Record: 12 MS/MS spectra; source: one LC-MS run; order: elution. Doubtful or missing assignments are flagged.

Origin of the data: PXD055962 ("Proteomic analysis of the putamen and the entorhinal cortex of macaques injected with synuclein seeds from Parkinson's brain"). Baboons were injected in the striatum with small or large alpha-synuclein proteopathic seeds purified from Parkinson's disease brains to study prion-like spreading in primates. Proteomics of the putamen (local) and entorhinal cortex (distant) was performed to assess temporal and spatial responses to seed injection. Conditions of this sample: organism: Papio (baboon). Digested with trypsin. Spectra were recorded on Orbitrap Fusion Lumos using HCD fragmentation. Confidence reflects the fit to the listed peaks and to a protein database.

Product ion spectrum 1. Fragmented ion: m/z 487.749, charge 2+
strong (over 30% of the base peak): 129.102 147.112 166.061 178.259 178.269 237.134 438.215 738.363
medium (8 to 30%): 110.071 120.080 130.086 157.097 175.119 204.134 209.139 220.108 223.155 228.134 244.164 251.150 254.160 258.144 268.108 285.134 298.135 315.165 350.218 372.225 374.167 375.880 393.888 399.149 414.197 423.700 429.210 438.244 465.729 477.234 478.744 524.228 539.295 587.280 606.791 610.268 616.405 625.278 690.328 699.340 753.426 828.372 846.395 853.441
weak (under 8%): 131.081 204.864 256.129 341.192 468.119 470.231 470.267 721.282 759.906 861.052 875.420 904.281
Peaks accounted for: imm H = 110.07, y1-H2O+ = 129.10, y1-NH3+ = 130.09, y1+ = 147.11, a2+ = 209.14, b2+ = 237.13, y2+ = 298.14, b3+ = 350.22, y7-H2O++ = 429.21, y7++ = 438.22, parent-H2O++ = 478.74, y4+ = 524.23, y5+ = 625.28, y6+ = 738.36, y7+ = 875.42
Top candidate: VHLTPEEK with a sodium ion in place of a proton (+21.982 Da); the site is not settled, 90%

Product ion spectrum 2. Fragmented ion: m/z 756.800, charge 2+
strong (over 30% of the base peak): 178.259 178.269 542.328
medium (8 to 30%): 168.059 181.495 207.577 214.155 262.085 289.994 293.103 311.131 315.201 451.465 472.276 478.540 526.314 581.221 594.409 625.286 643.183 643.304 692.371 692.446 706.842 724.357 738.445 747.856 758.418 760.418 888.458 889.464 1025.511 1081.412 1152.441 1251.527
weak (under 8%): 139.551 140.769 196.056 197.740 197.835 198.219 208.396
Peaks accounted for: no assignments
Top candidate: no peptide assigned

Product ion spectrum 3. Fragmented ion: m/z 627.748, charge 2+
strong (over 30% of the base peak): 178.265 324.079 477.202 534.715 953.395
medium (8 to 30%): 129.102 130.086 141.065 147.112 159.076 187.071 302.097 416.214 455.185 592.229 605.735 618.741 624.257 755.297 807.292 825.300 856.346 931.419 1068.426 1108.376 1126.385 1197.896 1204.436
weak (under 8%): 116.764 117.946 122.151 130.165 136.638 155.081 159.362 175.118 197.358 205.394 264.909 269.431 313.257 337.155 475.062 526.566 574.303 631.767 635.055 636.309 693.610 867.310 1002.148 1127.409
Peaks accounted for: y1-H2O+ = 129.10, y1-NH3+ = 130.09, y1+ = 147.11, internal GP = 155.08, a2+ = 159.08, b2+ = 187.07, b3+ = 302.10, y4+ = 416.21, y9++ = 477.20, y10++ = 534.72, y11++ = 592.23, parent-H2O++ = 618.74, y6+ = 624.26, y7+ = 755.30, y8+ = 856.35, y9+ = 953.40, y10+ = 1068.43, b11+ = 1108.38
Top candidate: ADDPTMGEGPDK, carrying a sodium ion in place of a proton (+21.982 Da) at an undetermined site, 90%

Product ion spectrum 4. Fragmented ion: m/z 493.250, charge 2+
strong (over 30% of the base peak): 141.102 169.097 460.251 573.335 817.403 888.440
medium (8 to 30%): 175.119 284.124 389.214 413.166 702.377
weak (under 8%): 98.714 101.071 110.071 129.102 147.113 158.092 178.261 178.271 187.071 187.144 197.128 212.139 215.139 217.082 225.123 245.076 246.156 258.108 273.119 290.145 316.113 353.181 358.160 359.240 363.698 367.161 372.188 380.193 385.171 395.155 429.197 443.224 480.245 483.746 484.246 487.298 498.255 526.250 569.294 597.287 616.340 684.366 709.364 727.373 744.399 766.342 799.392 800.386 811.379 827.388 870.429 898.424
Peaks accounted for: a2+ = 141.10, y1-NH3+ = 158.09, b2+ = 169.10, y1+ = 175.12, internal AD = 187.07, internal DE-CO = 217.08, internal DE = 245.08, y2-NH3+ = 273.12, b3+ = 284.12, y2+ = 290.15, internal ADE = 316.11, internal DEI = 358.16, y3-NH3+ = 372.19, a4+ = 385.17, y3+ = 389.21, b4-H2O+ = 395.16, b4+ = 413.17, internal ADEI = 429.20, y4-NH3+ = 443.22, y4+ = 460.25, parent-H2O++ = 484.25, a5+ = 498.26, b5+ = 526.25, a6+ = 569.29, y5+ = 573.34, b6+ = 597.29, y6-H2O+ = 684.37, y6+ = 702.38, y7-H2O+ = 799.39, b8+ = 811.38, y7+ = 817.40, y8-H2O+ = 870.43, y8+ = 888.44
Top candidate: PADEIAVDR, 99%

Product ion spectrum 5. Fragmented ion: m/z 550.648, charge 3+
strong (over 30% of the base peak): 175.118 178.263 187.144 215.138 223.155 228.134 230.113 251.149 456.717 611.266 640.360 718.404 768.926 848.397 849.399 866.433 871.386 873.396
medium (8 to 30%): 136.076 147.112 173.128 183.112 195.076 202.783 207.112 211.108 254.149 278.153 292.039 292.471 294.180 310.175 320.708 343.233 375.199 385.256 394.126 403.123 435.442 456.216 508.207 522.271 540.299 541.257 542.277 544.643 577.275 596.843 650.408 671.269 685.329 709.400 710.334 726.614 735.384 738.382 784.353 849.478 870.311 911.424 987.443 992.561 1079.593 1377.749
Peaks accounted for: y1+ = 175.12, a2+ = 187.14, b2+ = 215.14, b3-H2O+ = 254.15, y3+ = 385.26, y9++ = 540.30, parent-H2O+++ = 544.64, y10++ = 596.84, y11++ = 640.36, y5+ = 650.41, y13-H2O++ = 709.40, y13++ = 718.40, y14++ = 768.93, y8+ = 992.56, y9+ = 1079.59
Top candidate: LTGVSISQVN[Deamidated]HKPLR, 90%; else LTGVSISQ[Deamidated]VNHKPLR, 10%
The fragments leave the site open.

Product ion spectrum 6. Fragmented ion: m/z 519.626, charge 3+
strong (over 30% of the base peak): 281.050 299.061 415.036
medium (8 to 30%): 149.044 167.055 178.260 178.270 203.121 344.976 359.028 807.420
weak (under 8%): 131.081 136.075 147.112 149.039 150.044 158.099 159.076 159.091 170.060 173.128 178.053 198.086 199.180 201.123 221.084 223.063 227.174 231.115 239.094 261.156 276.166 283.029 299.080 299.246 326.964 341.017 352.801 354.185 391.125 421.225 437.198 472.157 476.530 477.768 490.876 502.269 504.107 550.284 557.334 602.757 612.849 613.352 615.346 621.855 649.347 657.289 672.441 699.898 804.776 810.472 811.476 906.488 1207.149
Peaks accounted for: y2++ = 131.08, y1+ = 147.11, b2+ = 159.08, b3-H2O+ = 198.09, y2+ = 261.16, y10++ = 557.33, y11-H2O++ = 612.85, y11-H2O++ M+1 = 613.35, y11++ = 621.86, y5+ = 672.44, y13++ = 699.90
Top candidate: ASGVEGADVVK[Carbamidomethyl]LLNK, 40%

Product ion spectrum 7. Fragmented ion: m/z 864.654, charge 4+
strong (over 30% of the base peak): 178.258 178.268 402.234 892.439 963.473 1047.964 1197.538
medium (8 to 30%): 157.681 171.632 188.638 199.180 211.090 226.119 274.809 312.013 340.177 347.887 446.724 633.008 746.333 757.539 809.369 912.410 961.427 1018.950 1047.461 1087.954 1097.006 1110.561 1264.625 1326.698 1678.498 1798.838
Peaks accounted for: y8++ = 446.72, y8+ = 892.44, b18++ = 961.43, y9+ = 963.47, b19++ = 1018.95, b20++ = 1047.46, y21++ = 1047.96, b21++ = 1097.01, b10+ = 1110.56, b24++ = 1197.54
Top candidate: LESLSAESHRPPGDC[Carbamidomethyl]GEVN[Deamidated]GVSGGVAPSVEAFDK, 80%

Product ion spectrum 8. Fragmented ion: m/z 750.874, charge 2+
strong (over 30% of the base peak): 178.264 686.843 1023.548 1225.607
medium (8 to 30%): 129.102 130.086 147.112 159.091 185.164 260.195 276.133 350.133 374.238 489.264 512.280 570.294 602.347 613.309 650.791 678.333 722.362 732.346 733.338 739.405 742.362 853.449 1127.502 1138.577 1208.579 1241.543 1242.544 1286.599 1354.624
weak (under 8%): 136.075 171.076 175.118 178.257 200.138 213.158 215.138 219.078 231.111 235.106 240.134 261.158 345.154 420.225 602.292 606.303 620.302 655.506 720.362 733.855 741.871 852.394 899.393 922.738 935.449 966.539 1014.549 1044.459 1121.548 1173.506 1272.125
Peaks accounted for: y1-H2O+ = 129.10, y1-NH3+ = 130.09, y1+ = 147.11, internal FS = 235.11, y2+ = 260.20, b3+ = 276.13, b4-H2O+ = 345.15, internal FSD = 350.13, y3+ = 374.24, y4+ = 489.26, y9++ = 512.28, y5+ = 602.35, y11++ = 613.31, y12-NH3++ = 678.33, y12++ = 686.84, y13++ = 722.36, y6+ = 739.41, parent-H2O++ = 741.87, parent-NH3++ = 742.36, y7+ = 853.45, b9+ = 899.39, y8+ = 966.54, y9+ = 1023.55, y10-NH3+ = 1121.55, b11+ = 1127.50, y10+ = 1138.58, y11-NH3+ = 1208.58, y11+ = 1225.61, b12+ = 1241.54, b12+ M+1 = 1242.54, b13+ = 1354.62
Top candidate: GAFSDGLNHLDNLK, 99%

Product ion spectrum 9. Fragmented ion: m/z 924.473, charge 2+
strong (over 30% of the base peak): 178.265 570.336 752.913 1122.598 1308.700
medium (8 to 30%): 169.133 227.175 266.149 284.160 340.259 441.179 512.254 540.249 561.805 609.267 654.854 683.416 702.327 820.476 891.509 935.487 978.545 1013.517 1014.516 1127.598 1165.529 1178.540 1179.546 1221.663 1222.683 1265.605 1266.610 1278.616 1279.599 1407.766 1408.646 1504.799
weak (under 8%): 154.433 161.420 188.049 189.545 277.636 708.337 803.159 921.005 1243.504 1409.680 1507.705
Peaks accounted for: internal PVS-H2O = 266.15, internal PVS = 284.16, b4+ = 441.18, a5+ = 512.25, b5+ = 540.25, y11++ = 561.81, y5+ = 570.34, b6-H2O+ = 609.27, y13++ = 654.85, y6+ = 683.42, b7-H2O+ = 708.34, y15++ = 752.91, y7+ = 820.48, y8+ = 891.51, y9+ = 978.55, y11+ = 1122.60, b12+ = 1165.53, y12+ = 1221.66, b13+ = 1278.62, y13+ = 1308.70, y14+ = 1407.77
Top candidate: C[Pyro-carbamidomethyl]SLPVSVGSSAHLPQGLR, 70%

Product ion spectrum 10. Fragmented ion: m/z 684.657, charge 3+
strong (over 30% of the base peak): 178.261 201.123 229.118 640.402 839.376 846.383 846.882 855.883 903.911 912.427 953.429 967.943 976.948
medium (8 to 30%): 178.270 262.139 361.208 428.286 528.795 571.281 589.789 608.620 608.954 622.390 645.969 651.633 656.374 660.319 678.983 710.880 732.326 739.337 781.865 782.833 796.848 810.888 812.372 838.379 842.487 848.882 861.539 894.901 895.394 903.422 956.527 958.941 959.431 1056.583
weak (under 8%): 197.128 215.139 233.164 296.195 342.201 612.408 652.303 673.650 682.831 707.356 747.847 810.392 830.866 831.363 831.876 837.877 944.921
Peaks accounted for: a2+ = 201.12, b2+ = 229.12, y2+ = 262.14, b3+ = 342.20, y3+ = 361.21, y15+++ = 608.62, y15+++ M+1 = 608.95, y16+++ = 651.63, y6+ = 660.32, parent-NH3+++ = 678.98, y13++ = 812.37, y14-H2O++ = 846.88, y14++ = 855.88, y15-H2O++ = 903.42, y15-NH3++ = 903.91, y15++ = 912.43, y16-H2O++ = 967.94, y16++ = 976.95
Top candidate: VELSEQQLQLWPSDVDK + a calcium ion in place of two protons (+37.947 Da) (site open), 90%

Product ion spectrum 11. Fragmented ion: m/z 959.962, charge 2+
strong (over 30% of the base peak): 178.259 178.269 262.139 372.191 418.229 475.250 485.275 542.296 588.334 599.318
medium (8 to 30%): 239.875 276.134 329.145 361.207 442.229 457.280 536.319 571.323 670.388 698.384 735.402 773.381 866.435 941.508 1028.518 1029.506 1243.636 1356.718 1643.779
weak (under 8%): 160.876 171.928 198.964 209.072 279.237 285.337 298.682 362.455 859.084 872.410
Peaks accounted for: b2+ = 276.13, y4+ = 536.32, y7+ = 866.44, b8-H2O+ = 872.41, y8+ = 1029.51, y10+ = 1243.64, y11+ = 1356.72, y14+ = 1643.78
Top candidate: FQDGDLTLYQSN[Deamidated]TFLR, 85%

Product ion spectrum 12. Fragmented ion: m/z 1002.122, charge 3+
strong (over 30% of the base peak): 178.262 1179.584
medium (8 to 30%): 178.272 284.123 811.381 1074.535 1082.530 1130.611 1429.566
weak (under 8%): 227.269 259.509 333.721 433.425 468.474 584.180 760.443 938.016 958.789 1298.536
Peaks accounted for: internal PAD = 284.12, y7+ = 811.38, y10+ = 1082.53, y11+ = 1179.58, b11+ = 1298.54, b12+ = 1429.57
Top candidate: SHC[Carbamidomethyl]LAEVEND[Methyl]EMPADLPSLAADYVESK, 10%; else SHC[Carbamidomethyl]LAE[Methyl]VENDEMPADLPSLAADYVESK, 10%; else SHC[Carbamidomethyl]LAEVENDE[Methyl]MPADLPSLAADYVESK, 10%; else SHC[Carbamidomethyl]LAEVE[Methyl]NDEMPADLPSLAADYVESK, 10%
The fragments leave the site open.